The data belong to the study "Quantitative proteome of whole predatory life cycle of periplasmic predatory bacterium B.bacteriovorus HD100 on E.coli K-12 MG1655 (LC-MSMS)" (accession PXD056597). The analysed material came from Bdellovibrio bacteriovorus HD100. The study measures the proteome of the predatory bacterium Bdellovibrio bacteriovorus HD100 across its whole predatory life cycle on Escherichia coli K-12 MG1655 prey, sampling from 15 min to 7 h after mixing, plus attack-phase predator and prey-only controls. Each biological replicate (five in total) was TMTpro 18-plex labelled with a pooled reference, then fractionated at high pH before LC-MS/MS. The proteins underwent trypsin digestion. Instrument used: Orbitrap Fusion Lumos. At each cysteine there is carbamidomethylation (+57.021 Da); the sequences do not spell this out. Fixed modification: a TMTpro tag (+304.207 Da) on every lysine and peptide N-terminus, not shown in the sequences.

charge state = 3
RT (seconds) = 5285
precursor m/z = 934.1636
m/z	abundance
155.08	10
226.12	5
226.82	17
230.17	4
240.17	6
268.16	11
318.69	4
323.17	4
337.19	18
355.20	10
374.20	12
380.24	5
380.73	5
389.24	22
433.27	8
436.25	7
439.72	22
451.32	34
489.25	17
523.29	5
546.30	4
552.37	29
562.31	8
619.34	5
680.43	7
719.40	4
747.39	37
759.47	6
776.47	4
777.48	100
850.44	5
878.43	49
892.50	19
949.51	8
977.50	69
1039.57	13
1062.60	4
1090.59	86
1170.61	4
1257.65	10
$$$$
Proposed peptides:
1) QEGQMVLPGLSVSMFDPQTK, probability 99%
Modified residues: only the fixed ones
Calculated monoisotopic mass: 2799.4796 Da
Share of listed intensity explained: 82%
Bond coverage: 15 of 19
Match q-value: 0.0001
Source protein: Protein BatD (batD, Q6MJI6)
Taxon: Bdellovibrio bacteriovorus
Order taken from the database: P8-V12
Peaks accounted for: 451.32 y1; 552.37 y2; 680.43 y3; 777.48 y4; 389.24 y4 2+; 892.50 y5; 1039.57 y6; 1170.61 y7; 1257.65 y8; 433.27 b1; 562.31 b2; 619.34 b3; 747.39 b4; 878.43 b5; 977.50 b6; 1090.59 b7; 759.47 y4-H2O; 380.24 y4-H2O 2+; 380.73 y4-NH3 2+; 719.40 a4; 850.44 a5; 949.51 a6; 1062.60 a7; 155.08 int(PG); 226.12 int(PQ); 268.16 int(LPG); 355.20 int(PGLS)